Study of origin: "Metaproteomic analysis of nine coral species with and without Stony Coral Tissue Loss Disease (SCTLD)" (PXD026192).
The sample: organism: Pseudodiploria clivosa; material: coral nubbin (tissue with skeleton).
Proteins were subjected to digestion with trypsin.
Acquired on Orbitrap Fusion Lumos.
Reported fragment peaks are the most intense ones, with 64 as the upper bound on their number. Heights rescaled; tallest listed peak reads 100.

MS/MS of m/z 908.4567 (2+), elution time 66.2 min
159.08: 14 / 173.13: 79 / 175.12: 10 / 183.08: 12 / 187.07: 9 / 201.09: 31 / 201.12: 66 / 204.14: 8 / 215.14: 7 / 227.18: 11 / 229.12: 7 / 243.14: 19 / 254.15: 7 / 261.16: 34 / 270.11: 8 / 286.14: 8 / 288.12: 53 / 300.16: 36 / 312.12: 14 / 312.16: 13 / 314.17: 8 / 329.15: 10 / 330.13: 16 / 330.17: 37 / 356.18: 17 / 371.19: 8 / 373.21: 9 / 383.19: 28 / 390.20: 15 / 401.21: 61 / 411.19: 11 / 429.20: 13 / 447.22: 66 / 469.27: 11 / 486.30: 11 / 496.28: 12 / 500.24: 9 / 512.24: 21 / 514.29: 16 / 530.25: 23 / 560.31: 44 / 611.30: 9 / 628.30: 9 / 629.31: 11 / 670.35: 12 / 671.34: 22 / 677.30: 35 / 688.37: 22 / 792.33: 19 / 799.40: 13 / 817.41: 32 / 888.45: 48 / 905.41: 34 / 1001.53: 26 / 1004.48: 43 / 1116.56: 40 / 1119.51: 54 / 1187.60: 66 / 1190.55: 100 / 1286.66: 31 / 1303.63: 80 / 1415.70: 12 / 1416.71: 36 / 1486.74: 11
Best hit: SLEAEVAELADQLGEGGK
Assignment confidence: 99%
Other contenders: none in contention
Chemical formula: C76H126N20O31
Share of listed intensity explained: 56%
Bonds covered: 12 of 17
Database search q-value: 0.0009
Neutral mass: 1814.899 Da
Peaks accounted for:
159.08: 14 int AD-CO / 173.13: 79 a2 / 175.12: 10 n/a / 183.08: 12 int EA-H2O / 187.07: 9 int AD / 201.09: 31 int EA / 201.12: 66 b2 / 204.14: 8 y2 / 215.14: 7 int LE-CO / 227.18: 11 n/a / 229.12: 7 int EV / 243.14: 19 int LE / 254.15: 7 n/a / 261.16: 34 y3 / 270.11: 8 n/a / 286.14: 8 n/a / 288.12: 53 n/a / 300.16: 36 int AEV / 312.12: 14 int EAE-H2O / 312.16: 13 b3-H2O / 314.17: 8 int LEA / 329.15: 10 n/a / 330.13: 16 int EAE / 330.17: 37 b3 / 356.18: 17 n/a / 371.19: 8 int AEVA / 373.21: 9 a4 / 383.19: 28 b4-H2O / 390.20: 15 y4 / 401.21: 61 b4 / 411.19: 11 n/a / 429.20: 13 n/a / 447.22: 66 y5 / 469.27: 11 n/a / 486.30: 11 n/a / 496.28: 12 n/a / 500.24: 9 n/a / 512.24: 21 b5-H2O / 514.29: 16 n/a / 530.25: 23 b5 / 560.31: 44 y6 / 611.30: 9 b6-H2O / 628.30: 9 n/a / 629.31: 11 b6 / 670.35: 12 y7-H2O / 671.34: 22 y7-NH3 / 677.30: 35 n/a / 688.37: 22 y7 / 792.33: 19 n/a / 799.40: 13 y16-H2O++ / 817.41: 32 n/a / 888.45: 48 n/a / 905.41: 34 n/a / 1001.53: 26 n/a / 1004.48: 43 n/a / 1116.56: 40 y11 / 1119.51: 54 n/a / 1187.60: 66 y12 / 1190.55: 100 n/a / 1286.66: 31 y13 / 1303.63: 80 n/a / 1415.70: 12 y14 / 1416.71: 36 n/a / 1486.74: 11 y15